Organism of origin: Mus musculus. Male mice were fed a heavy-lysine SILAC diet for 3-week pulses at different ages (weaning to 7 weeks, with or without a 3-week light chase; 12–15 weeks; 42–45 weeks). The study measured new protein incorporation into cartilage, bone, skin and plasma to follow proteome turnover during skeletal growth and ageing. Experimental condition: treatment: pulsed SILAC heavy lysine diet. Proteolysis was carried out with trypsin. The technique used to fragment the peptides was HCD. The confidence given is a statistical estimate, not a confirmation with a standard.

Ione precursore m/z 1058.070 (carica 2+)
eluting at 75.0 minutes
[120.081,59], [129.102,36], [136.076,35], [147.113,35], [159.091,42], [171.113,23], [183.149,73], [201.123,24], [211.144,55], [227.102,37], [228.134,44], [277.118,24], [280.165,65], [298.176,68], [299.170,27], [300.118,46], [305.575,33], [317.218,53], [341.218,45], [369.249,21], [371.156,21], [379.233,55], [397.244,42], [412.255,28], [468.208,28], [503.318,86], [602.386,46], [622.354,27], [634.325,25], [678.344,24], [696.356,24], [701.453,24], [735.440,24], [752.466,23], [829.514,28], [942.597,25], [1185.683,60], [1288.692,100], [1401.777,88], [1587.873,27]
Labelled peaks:
147.113 → y1 +K
317.218 → y3 +GI
503.318 → y5 +SV
602.386 → y6 +V
701.453 → y7 +V
829.514 → y8 +Q
942.597 → y9 +I
1185.683 → y12 +GAD
1288.692 → y13 +C
1401.777 → y14 +L
1587.873 → y16 +SV
129.102 → y1-H2O
300.118 → b3-H2O
696.356 → b7-H2O
280.165 → int(PLS-H2O)
298.176 → int(PLS)
341.218 → int(IQV)
397.244 → int(PLSV)
Peptide call: DTTPLSVLCGADIQVVSVGIK (confidence 0.99)
Chemical formula: C92H159N23O31S
Theoretical neutral mass: 2114.1293 Da
Matched intensity: 54%
Protein match: Collagen alpha-1(VI) chain (Col6a1, Q04857)
Position in protein: 736-756
Precursor neutral mass: 2114.125 Da
Residues the ladder does not order: D1-L5, S6-V7, G10-D12, S17-V18, G19-I20